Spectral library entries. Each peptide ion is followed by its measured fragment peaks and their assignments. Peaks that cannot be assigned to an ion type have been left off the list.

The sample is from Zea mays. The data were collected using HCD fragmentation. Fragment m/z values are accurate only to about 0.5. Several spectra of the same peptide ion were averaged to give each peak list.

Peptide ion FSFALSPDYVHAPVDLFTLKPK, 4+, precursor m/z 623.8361
136.07/350 "imm Y"
207.16/999 "a2"
217.16/306 "b2-H2O"
226.22/172 "y2-H2O"
235.17/619 "b2"
244.24/607 "y2"
364.22/408 "b3-H2O"
372.32/228 "y3"
382.25/135 "b3"
425.29/152 "a4"
485.43/204 "y4"
586.49/670 "y5"
587.49/249 "y5 13C"
614.36/547 "y16³⁺"
643.39/243 "y17³⁺"
683.53/738 "y12²⁺"
733.56/473 "y6"
814.79/211 "y14²⁺"
846.67/160 "y7"
920.82/906 "y16²⁺"
961.65/197 "y8"
964.29/715 "y17²⁺"
1020.86/273 "y18²⁺"
1056.44/167 "y19²⁺"
1157.78/628 "y10"
1158.76/335 "y10 13C"
1228.77/259 "y11"
1229.79/174 "y11 13C"
1365.90/219 "y12"
Certainty: 99%

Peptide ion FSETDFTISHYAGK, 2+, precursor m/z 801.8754
129.27/999 "y1-H2O"
136.01/962 "imm Y"
147.19/666 "y1"
186.17/361 "y2-H2O"
204.22/695 "y2"
207.16/410 "a2"
217.16/621 "b2-H2O"
235.14/462 "b2"
346.21/609 "b3-H2O"
438.35/520 "y4"
575.44/327 "y5"
662.45/968 "y6"
663.51/367 "y6 13C"
728.65/322 "y13²⁺"
775.55/451 "y7"
792.83/405 "prec-H2O²⁺"
876.62/587 "y8"
1023.61/576 "y9"
1138.64/485 "y10"
1239.75/534 "y11"
Certainty: 99%